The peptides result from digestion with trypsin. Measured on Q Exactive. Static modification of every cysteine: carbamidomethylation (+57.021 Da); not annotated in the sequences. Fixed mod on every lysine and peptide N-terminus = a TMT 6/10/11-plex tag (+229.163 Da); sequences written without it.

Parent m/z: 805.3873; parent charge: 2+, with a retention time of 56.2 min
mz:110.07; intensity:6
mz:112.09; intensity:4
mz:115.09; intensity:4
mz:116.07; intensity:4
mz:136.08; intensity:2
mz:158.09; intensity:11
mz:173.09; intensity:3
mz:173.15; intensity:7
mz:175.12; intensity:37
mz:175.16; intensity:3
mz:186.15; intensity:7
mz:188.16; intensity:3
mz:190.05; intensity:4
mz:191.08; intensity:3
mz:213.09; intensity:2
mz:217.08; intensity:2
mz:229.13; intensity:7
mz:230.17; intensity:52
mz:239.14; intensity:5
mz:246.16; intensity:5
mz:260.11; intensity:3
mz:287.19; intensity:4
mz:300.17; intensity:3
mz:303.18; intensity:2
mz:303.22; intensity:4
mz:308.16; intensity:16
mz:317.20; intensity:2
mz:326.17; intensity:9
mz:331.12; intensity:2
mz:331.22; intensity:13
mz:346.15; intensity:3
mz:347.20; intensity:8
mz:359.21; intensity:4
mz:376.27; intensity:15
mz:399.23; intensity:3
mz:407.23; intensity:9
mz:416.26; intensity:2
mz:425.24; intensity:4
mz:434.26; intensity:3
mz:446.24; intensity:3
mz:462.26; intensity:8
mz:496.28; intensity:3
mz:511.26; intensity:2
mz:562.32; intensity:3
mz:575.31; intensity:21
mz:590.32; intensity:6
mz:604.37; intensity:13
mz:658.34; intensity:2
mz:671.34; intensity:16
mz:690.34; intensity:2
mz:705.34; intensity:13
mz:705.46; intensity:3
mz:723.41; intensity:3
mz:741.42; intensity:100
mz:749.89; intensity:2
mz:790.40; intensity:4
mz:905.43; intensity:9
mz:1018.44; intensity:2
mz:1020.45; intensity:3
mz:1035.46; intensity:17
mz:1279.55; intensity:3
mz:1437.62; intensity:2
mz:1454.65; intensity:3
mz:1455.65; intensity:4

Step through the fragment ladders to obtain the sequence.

The uncharged mass of the precursor at m/z 805.3873 (2+) is 1608.760 Da.

The y-ion series, read from the C-terminus, with a start of 19.018 (water plus a proton):
y1 175.12: +156.10 = R
y2 246.16: +71.04 = A
y3 347.20: +101.04 = T
y5 575.31: +228.11 = a gap (could be D + L/I, or E + V, or M + P, in either order)
y6 690.34: +115.03 = D
y8 905.43: +215.09 = a gap (could be N + T, or Q + S, in either order)
y9 1020.45: +115.02 = a gap consistent with D
y11 1279.55: +259.10 = a gap (could be C(+57.02) + V, or M + Q, in either order)
Intact peptide (MH+) less the final y ion: 330.22 = T with the terminal +229.16

We read the b series from the N-terminus, starting from a proton (1.007):
b1 331.22: +330.21 = T with the terminal +229.16
b2 462.26: +131.04 = M
b3 590.32: +128.06 = Q
b4 705.34: +115.02 = a gap consistent with D
b ion 1035.46: +330.12 = residues not identified by this step

Partial sequence: TMQ[115.02 Da][215.09 Da]D[228.11 Da]TAR.

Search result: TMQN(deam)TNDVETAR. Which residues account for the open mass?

The gap of 115.02 is N(deam), calculated 115.027.
The gap of 215.09 is TN, calculated 215.091.
The gap of 228.11 is VE, calculated 228.111.
The peptide's calculated mass is 1608.762 Da.

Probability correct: 0.99
Peak annotations: {"112.09": "immonium R-NH3", "158.09": "y(1)-NH3", "175.12": "y(1)", "229.13": "y(2)-NH3", "230.17": "tag ion", "246.16": "y(2)", "303.22": "a(1)", "331.12": "internal N(deam)TN", "331.22": "b(1)", "347.20": "y(3)", "434.26": "a(2)", "462.26": "b(2)", "562.32": "a(3)", "575.31": "y(5)", "590.32": "b(3)", "690.34": "y(6)", "705.34": "b(4)", "905.43": "y(8)", "1018.44": "b(7)-NH3", "1020.45": "y(9)", "1035.46": "b(7)", "1279.55": "y(11)"}